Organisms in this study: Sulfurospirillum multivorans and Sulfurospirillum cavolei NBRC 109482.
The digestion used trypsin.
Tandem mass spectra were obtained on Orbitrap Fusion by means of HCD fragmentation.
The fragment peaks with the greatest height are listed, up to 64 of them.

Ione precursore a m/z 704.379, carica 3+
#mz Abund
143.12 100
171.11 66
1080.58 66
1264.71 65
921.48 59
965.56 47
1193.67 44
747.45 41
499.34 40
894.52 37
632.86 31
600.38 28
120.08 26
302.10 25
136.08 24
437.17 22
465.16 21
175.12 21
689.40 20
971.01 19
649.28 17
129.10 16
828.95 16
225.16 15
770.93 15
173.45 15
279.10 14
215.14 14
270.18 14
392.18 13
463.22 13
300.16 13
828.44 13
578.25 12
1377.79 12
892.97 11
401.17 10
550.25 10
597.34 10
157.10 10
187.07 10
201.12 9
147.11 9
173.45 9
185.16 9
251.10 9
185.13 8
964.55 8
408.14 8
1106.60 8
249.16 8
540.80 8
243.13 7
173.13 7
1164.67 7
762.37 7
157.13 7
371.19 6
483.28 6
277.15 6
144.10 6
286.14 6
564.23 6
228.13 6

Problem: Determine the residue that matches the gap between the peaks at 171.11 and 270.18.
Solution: Delta = 99.07; match: valine (V) (residue mass 99.07).

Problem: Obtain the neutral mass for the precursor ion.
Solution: Result 2110.115 Da; calc: (m/z − 1.00728) × 3.

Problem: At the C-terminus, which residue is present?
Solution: R (arginine).

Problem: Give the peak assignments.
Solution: 175.12 [y1], 499.34 [y4], 600.38 [y5], 747.45 [y6], 894.52 [y7], 965.56 [y8], 483.28 [y8^2], 1080.58 [y9], 540.80 [y9^2], 1193.67 [y10], 597.34 [y10^2], 1264.71 [y11], 632.86 [y11^2], 1377.79 [y12], 689.40 [y12^2], 770.93 [y13^2], 828.44 [y14^2], 892.97 [y15^2], 921.48 [y16^2], 971.01 [y17^2], 171.11 [b2], 270.18 [b3], 143.12 [a2], 129.10 [int(VG-CO)], 157.10 [int(VG)], 157.13 [int(IA-CO)], 185.13 [int(IA)], 187.07 [int(GE)], 249.16 [int(YI-CO)], 251.10 [int(DY-CO)], 277.15 [int(YI)], 279.10 [int(DY)], 286.14 [int(VGE)], 300.16 [int(ALD)], 302.10 [int(GED)], 371.19 [int(ALDA)], 392.18 [int(DYI)], 401.17 [int(VGED)], 408.14 [int(EDY)], 463.22 [int(DYIA)], 465.16 [int(GEDY)], 120.08 [immonium F], 136.08 [immonium Y], 828.95 [y14^2+i]

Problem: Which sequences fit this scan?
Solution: GLVGEDYIALDAFFTPVKR - very strong

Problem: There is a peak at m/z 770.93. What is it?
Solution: At m/z 770.93: y13^2, corresponding to the last 13 residues (YIALDAFFTPVKR), charge 2+.

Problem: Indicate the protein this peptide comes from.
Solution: DNA-directed RNA polymerase subunit alpha (rpoA, A0AA86AP40, Sulfurospirillum multivorans), residues 159 to 177.

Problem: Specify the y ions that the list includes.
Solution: y1, y4, y5, y6, y7, y8, y9, y10, y11, y12, y13, y14, y15, y16 and y17.

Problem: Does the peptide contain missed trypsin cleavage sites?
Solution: 1: after K18.